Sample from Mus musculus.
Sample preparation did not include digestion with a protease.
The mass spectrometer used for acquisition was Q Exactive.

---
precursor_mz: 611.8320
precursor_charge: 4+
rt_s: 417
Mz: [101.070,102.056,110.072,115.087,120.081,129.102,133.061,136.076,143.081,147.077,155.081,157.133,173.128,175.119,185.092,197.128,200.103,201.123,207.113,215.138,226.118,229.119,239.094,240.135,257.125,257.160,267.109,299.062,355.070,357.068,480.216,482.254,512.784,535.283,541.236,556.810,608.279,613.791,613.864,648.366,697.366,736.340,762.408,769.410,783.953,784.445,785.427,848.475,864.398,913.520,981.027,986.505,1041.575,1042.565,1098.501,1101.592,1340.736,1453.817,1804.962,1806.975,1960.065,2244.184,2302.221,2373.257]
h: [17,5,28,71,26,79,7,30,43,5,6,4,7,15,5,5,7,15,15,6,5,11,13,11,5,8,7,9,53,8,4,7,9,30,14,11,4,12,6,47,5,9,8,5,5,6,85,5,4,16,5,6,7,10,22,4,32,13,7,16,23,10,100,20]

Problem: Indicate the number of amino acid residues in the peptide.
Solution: It contains 23 residues.

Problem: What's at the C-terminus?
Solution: Arginine, symbol R.

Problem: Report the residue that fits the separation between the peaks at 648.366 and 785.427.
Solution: Measured gap 137.061 versus residue mass 137.059: a match to histidine (H).

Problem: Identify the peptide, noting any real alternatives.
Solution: AAGGVEHQQLLDLAQKHLSSVSR [confident, 99%]

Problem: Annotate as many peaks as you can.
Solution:
175.12,y1
535.28,y5
648.37,y6
785.43,y7
913.52,y8
1041.58,y9
556.81,y10(2+)
1340.74,y12
1453.82,y13
783.95,y14(2+)
1960.07,y17
2302.22,y21
2373.26,y22
143.08,b2
200.10,b3
257.13,b4
512.78,y9-17(2+)
115.09,a2
173.13,internal LS-28
201.12,internal LS
229.12,internal VE
257.16,internal QK
267.11,internal EH
101.07,immonium Q
102.06,immonium E
110.07,immonium H

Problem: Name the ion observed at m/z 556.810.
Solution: mz=556.810; ion=y10(2+); description=the last 10 residues (AQKHLSSVSR), charge 2+

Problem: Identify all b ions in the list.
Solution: b2, b3 and b4.